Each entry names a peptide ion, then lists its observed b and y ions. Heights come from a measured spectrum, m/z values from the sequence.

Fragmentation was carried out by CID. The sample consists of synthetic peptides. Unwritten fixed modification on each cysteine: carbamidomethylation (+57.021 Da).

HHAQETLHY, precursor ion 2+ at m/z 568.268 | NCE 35
477.731 <100> <b8++>
499.738 <96> <y8++>
861.410 <58> <y7+>
817.395 <39> <b7+>
275.125 <36> <b2+>
319.140 <24> <y2+>
409.201 <13> <b7++>
790.373 <9> <y6+>
998.469 <7> <y8+>
533.272 <6> <y4+>
603.263 <5> <b5+>
474.221 <3> <b4+>
432.224 <3> <y3+>
662.314 <3> <y5+>
182.081 <3> <y1+>
704.311 <3> <b6+>
346.162 <2> <b3+>
954.454 <1> <b8+>
302.135 <1> <b5++>
431.209 <1> <y7++>
267.140 <1> <y4++>

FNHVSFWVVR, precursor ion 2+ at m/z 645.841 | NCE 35
515.285 <100> <y8++>
793.436 <67> <y6+>
373.256 <66> <y3+>
498.246 <34> <b4+>
892.504 <31> <y7+>
399.178 <24> <b3+>
572.307 <18> <y9++>
706.404 <17> <y5+>
559.335 <16> <y4+>
1029.563 <13> <y8+>
918.426 <13> <b7+>
585.278 <8> <b5+>
732.346 <5> <b6+>
1116.562 <5> <b9+>
262.119 <5> <b2+>
274.187 <4> <y2+>
397.221 <4> <y6++>
1017.494 <2> <b8+>
509.251 <2> <b8++>
1143.606 <2> <y9+>

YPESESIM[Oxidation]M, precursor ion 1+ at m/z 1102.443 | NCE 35
806.357 <100> <b7+>
953.392 <50> <b8+>
606.241 <45> <b5+>
693.273 <31> <b6+>
939.380 <23> <y8+>
713.284 <18> <y6+>
390.166 <12> <b3+>
477.198 <9> <b4+>
842.327 <6> <y7+>
626.252 <5> <y5+>
410.178 <4> <y3+>
497.210 <4> <y4+>

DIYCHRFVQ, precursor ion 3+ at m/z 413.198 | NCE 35
505.237 <100> <y7++>
229.118 <11> <b2+>
546.258 <7> <b8++>
496.724 <7> <b7++>
423.706 <3> <y6++>
392.182 <3> <b3+>
147.076 <2> <y1+>
393.213 <1> <y3+>
561.779 <1> <y8++>
343.690 <1> <y5++>
686.373 <1> <y5+>
275.161 <1> <y4++>
549.314 <1> <y4+>
246.145 <1> <y2+>
345.139 <1> <b5++>
552.212 <1> <b4+>
845.372 <1> <b6+>
992.441 <1> <b7+>

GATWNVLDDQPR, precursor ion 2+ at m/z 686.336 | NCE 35
743.368 <100> <y6+>
630.284 <57> <y5+>
629.304 <40> <b6+>
842.437 <36> <y7+>
956.480 <36> <y8+>
272.172 <23> <y2+>
1100.501 <22> <b10+>
622.307 <20> <y10++>
571.783 <19> <y9++>
515.257 <18> <y4+>
742.388 <18> <b7+>
400.230 <12> <y3+>
972.442 <11> <b9+>
857.415 <10> <b8+>
530.236 <6> <b5+>
1142.559 <6> <y9+>
416.193 <3> <b4+>
657.826 <2> <y11++>
1197.553 <2> <b11+>
372.188 <2> <y6++>
230.114 <1> <b3+>
1243.607 <1> <y10+>